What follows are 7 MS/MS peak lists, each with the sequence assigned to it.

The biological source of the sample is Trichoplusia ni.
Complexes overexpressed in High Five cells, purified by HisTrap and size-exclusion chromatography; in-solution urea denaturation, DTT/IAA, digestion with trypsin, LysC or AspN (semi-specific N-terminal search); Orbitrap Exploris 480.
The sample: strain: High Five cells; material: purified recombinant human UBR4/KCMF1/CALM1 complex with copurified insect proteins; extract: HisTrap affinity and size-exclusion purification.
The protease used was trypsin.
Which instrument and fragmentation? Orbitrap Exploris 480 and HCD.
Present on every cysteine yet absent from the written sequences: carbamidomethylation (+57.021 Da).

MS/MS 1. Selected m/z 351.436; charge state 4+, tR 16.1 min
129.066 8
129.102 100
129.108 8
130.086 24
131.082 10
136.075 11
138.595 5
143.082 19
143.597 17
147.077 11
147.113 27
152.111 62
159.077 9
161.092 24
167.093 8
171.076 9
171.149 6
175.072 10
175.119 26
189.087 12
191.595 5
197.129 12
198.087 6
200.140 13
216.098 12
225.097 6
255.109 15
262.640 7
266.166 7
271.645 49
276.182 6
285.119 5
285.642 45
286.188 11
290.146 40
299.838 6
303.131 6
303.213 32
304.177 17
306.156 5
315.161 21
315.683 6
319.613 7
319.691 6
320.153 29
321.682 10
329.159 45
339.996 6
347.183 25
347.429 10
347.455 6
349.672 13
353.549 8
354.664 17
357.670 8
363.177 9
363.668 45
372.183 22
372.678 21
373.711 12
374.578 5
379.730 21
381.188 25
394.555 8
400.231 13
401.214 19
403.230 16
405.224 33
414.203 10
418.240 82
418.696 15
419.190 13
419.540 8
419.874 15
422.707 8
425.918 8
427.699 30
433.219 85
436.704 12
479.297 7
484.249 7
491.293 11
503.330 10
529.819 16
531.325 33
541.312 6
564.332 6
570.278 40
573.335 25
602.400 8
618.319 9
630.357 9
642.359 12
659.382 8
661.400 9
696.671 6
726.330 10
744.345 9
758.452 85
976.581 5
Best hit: RFEHSSQIDRK (near certain)
Elemental formula: C59H95N21O19
Bond coverage: 9 of 10
Protein's organism: Trichoplusia ni
Observed mass: 1401.715 Da
Fragment assignments:
ion	m/z
y1	147.113
y2	303.213
y2^2	152.111
y3	418.240
y4	531.325
y4^2	266.166
y5	659.382
y6^2	373.711
b2	304.177
b3	433.219
b4	570.278
b4^2	285.642
b5^2	329.159
b6	744.345
b6^2	372.678
b7^2	436.704
b10^3	419.540
y1-H2O	129.102
y1-NH3	130.086
y2-NH3	286.188
y2-NH3^2	143.597
y3-H2O	400.231
y3-NH3	401.214
y5-NH3	642.359
y5-NH3^2	321.682
b5-H2O^2	320.153
b6-H2O	726.330
b6-H2O^2	363.668
b7-H2O^2	427.699
a2	276.182
a3	405.224
SS-CO internal	147.077
SS internal	175.072
SQ-H2O internal	198.087
SQ internal	216.098
HS internal	225.097
SSQ-H2O internal	285.119
SSQ internal	303.131

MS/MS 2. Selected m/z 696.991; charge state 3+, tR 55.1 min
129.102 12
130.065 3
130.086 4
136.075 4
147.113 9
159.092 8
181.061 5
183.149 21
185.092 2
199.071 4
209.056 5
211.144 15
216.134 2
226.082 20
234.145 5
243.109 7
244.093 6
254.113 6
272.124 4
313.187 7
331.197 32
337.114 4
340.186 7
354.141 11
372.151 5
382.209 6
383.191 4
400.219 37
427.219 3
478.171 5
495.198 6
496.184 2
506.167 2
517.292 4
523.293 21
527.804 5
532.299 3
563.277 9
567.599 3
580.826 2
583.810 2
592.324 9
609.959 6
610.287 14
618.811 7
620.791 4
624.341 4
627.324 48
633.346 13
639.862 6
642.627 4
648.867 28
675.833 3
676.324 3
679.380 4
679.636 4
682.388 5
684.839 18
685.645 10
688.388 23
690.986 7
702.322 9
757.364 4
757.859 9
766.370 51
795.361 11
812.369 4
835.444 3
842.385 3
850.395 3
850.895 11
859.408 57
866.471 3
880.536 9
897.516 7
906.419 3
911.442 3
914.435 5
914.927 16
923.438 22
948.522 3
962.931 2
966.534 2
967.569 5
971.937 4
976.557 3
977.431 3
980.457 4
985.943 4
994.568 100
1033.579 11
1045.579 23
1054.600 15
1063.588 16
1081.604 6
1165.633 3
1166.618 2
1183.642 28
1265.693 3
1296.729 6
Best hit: ENQWYDSRVVGRYCEK (near certain)
Elemental formula: C90H133N27O29S
Bond coverage: 10 of 15
Protein's organism: Trichoplusia ni
Observed mass: 2087.951 Da
Fragment assignments:
ion	m/z
y1	147.113
y6	812.369
y7	911.442
y9	1166.618
y9^2	583.810
y10^2	627.324
y11^2	684.839
y12^2	766.370
y13^2	859.408
y14^2	923.438
y15^2	980.457
b2	244.093
b3	372.151
b15^2	971.937
y1-H2O	129.102
y1-NH3	130.086
y10-NH3^2	618.811
y11-H2O^2	675.833
y11-NH3^2	676.324
y12-H2O^2	757.364
y12-NH3^2	757.859
y13-NH3^2	850.895
y14-H2O^2	914.435
y14-NH3^2	914.927
b2-H2O	226.082
b3-H2O	354.141
b15-H2O^2	962.931
precursor-H2O^3	690.986
imm Y	136.075
imm W	159.092

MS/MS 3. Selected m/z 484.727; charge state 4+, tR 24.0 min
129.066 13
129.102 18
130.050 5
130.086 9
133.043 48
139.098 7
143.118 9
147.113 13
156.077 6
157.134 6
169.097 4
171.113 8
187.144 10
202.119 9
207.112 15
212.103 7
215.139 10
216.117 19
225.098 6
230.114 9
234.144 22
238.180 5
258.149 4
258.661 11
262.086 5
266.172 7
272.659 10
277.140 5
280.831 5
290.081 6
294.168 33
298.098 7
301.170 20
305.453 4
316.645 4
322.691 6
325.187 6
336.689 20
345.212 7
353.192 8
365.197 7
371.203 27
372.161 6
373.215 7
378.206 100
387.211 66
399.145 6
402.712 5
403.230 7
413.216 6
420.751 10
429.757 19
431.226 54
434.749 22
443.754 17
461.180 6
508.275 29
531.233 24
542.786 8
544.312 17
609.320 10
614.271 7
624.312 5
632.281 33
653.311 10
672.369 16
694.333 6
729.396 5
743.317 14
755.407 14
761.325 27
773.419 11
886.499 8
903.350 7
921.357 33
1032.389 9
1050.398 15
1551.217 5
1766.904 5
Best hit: RHHLGATLECETCHSK (near certain)
Elemental formula: C78H126N28O26S2
Bond coverage: 14 of 15
Protein's organism: Trichoplusia ni
Observed mass: 1934.879 Da
Fragment assignments:
ion	m/z
y1	147.113
y2	234.144
y3	371.203
y4	531.233
y5	632.281
y5^2	316.645
y6	761.325
y7	921.357
y7^2	461.180
y8	1050.398
b2	294.168
b3	431.226
b3^2	216.117
b4	544.312
b4^2	272.659
b5^2	301.170
b6	672.369
b6^2	336.689
b7	773.419
b7^2	387.211
b8	886.499
b8^2	443.754
b9^2	508.275
y1-H2O	129.102
y1-NH3	130.086
y3-H2O	353.192
y5-H2O	614.271
y6-H2O	743.317
y6-H2O^2	372.161
y7-H2O	903.350
y8-H2O	1032.389
b2-NH3	277.140
b3-H2O	413.216
b3-H2O^2	207.112
b7-H2O	755.407
b7-H2O^2	378.206
b8-H2O^2	434.749
b12-H2O^2	694.333
a2	266.172
a3	403.230
GA internal	129.066
LG-CO internal	143.118
LG internal	171.113
TL-CO internal	187.144
GAT-H2O internal	212.103
TL internal	215.139
HS internal	225.098
GAT internal	230.114
TC internal	262.086
EC internal	290.081
CH internal	298.098
TCH internal	399.145
imm C(cam)	133.043

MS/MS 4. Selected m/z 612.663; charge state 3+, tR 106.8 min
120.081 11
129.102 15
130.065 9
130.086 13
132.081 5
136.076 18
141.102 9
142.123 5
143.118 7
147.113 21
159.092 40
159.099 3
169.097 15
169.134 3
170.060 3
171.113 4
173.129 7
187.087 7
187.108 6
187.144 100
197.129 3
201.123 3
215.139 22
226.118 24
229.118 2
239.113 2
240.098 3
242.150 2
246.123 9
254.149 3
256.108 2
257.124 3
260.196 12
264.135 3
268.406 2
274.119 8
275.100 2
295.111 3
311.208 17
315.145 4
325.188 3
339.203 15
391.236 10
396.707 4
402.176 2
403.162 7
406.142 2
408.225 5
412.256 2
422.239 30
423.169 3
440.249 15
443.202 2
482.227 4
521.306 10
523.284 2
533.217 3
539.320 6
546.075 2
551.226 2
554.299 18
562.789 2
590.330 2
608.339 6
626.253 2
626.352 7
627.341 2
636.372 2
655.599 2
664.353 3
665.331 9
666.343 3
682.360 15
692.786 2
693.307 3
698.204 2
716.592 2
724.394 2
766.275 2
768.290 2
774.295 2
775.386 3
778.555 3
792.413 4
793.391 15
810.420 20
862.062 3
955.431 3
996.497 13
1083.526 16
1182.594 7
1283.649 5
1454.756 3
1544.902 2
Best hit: TLPAGLTVSWQQYMLK (near certain)
Elemental formula: C85H134N20O23S
Bond coverage: 12 of 15
Protein's organism: Trichoplusia ni
Observed mass: 1834.967 Da
Fragment assignments:
ion	m/z
y1	147.113
y2	260.196
y3	391.236
y4	554.299
y5	682.360
y6	810.420
y7	996.497
y8	1083.526
y9	1182.594
y10	1283.649
b2	215.139
b5	440.249
y1-H2O	129.102
y1-NH3	130.086
y5-NH3	665.331
y6-NH3	793.391
b2-H2O	197.129
b5-H2O	422.239
b7-H2O	636.372
a2	187.144
a5	412.256
PA-CO internal	141.102
GL-CO internal	143.118
PA internal	169.097
GL internal	171.113
TV-CO internal	173.129
VS internal	187.108
TV internal	201.123
PAG internal	226.118
AGL internal	242.150
SW-CO internal	246.123
SW-H2O internal	256.108
QQ internal	257.124
SW internal	274.119
YM internal	295.111
WQ internal	315.145
LPAG internal	339.203
SWQ internal	402.176
QYM internal	423.169
WQQ internal	443.202
PAGLTV internal	539.320
QQYM internal	551.226
imm Y	136.076
imm W	159.092

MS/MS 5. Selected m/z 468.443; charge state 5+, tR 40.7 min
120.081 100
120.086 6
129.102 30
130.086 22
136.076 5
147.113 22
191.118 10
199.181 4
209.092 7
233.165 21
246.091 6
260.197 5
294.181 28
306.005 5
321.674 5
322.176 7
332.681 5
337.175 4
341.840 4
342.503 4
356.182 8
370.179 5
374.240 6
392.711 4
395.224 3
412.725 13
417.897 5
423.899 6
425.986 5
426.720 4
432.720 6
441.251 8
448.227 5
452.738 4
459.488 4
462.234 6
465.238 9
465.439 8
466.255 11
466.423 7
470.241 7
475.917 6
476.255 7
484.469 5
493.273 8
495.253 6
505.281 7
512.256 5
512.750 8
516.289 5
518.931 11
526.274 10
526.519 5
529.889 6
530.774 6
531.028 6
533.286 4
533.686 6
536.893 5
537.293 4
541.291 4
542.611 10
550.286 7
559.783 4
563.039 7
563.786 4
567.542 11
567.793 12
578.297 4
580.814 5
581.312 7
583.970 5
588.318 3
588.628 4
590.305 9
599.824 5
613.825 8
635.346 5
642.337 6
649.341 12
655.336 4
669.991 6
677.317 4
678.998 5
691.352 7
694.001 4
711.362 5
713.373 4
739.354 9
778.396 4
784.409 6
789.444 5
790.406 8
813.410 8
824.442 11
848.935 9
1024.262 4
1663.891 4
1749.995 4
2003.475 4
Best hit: AFRTNTALREHQEAAHMNIK (near certain)
Elemental formula: C99H160N34O30S
Bond coverage: 15 of 19
Protein's organism: Trichoplusia ni
Observed mass: 2337.179 Da
Fragment assignments:
ion	m/z
y1	147.113
y2	260.197
y3	374.240
y4	505.281
y5	642.337
y5^2	321.674
y6	713.373
y7	784.409
y7^2	392.711
y13^3	526.274
y17^3	655.336
b5	590.305
b6	691.352
b9^2	516.289
b10^2	580.814
b11^2	649.341
b12^3	475.917
b13^3	518.931
b14^2	813.410
b14^3	542.611
b15^2	848.935
y1-H2O	129.102
y1-NH3	130.086
y8-H2O^2	448.227
y9-H2O^2	512.256
y9-NH3^2	512.750
b6-H2O^2	337.175
a2	191.118
MN internal	246.091
imm F	120.081
b12^3 13C	476.255
b10^2 13C	581.312

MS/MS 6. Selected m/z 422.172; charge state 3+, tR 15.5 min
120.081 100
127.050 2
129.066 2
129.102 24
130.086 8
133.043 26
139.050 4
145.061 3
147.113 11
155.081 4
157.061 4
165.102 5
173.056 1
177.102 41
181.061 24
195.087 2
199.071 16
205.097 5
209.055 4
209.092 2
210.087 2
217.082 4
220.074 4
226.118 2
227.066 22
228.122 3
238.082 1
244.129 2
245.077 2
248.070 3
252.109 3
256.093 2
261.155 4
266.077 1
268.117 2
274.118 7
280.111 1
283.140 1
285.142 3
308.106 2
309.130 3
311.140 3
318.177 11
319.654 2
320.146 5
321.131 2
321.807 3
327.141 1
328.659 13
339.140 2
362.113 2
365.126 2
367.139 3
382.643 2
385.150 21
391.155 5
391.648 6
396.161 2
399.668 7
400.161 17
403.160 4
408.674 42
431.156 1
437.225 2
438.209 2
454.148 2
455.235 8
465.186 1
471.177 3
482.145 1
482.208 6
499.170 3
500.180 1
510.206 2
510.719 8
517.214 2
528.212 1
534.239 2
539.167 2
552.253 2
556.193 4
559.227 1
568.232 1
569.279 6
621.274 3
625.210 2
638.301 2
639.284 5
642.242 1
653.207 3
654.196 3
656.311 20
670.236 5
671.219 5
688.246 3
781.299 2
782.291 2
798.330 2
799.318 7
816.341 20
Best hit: EDGFCSNHGNK (near certain)
Elemental formula: C50H73N17O20S
Bond coverage: 10 of 10
Protein's organism: Trichoplusia ni
Observed mass: 1263.494 Da
Fragment assignments:
ion	m/z
y1	147.113
y2	261.155
y3	318.177
y4	455.235
y4^2	228.122
y5	569.279
y5^2	285.142
y6	656.311
y6^2	328.659
y7	816.341
y7^2	408.674
y8^2	482.208
y8^3	321.807
y9^2	510.719
y10^2	568.232
b2	245.077
y1-H2O	129.102
y1-NH3	130.086
y2-NH3	244.129
y4-H2O	437.225
y4-NH3	438.209
y5-NH3	552.253
y6-H2O	638.301
y6-NH3	639.284
y6-H2O^2	319.654
y6-NH3^2	320.146
y7-H2O	798.330
y7-NH3	799.318
y7-H2O^2	399.668
y7-NH3^2	400.161
y10-H2O^2	559.227
b2-H2O	227.066
b4-H2O	431.156
a2	217.082
DG-CO internal	145.061
DG internal	173.056
GF-CO internal	177.102
HG internal	195.087
GF internal	205.097
CS-CO internal	220.074
CS internal	248.070
NH internal	252.109
FC-CO internal	280.111
FC internal	308.106
NHG internal	309.130
SNH-H2O internal	321.131
SNH internal	339.140
CSN internal	362.113
GFC internal	365.126
SNHG internal	396.161
CSNH internal	499.170
imm F	120.081
imm C(cam)	133.043

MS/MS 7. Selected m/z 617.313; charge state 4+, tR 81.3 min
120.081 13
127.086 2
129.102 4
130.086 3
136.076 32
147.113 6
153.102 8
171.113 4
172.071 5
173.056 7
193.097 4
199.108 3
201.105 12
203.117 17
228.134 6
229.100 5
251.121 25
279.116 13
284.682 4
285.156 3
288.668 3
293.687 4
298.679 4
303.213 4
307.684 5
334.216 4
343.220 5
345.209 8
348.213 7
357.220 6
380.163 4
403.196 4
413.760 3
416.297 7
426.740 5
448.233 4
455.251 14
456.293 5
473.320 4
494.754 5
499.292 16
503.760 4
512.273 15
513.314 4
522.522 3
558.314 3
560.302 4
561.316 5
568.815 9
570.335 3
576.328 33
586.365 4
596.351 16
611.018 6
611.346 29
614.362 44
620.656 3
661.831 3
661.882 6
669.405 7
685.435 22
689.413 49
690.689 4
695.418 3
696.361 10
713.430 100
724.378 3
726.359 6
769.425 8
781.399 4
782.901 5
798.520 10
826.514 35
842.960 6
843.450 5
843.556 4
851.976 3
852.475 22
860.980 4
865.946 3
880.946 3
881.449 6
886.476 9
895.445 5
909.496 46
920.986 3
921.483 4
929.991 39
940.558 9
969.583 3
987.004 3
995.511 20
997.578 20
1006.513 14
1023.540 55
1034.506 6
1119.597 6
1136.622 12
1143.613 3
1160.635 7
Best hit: FMTPMSSFNTPRPEELQGRLK (near certain)
Elemental formula: C108H172N30O32S2
Bond coverage: 11 of 20
Protein's organism: Trichoplusia ni
Observed mass: 2465.223 Da
Fragment assignments:
ion	m/z
y1	147.113
y3	416.297
y4	473.320
y11^2	661.882
y13^2	769.425
y14^2	842.960
y15^2	886.476
y16^2	929.991
y17^2	995.511
y18^3	696.361
y18^4	522.522
b2	279.116
b3	380.163
y1-H2O	129.102
y1-NH3	130.086
y4-NH3	456.293
y16-H2O^2	920.986
y16-NH3^2	921.483
y17-NH3^2	987.004
a2	251.121
imm F	120.081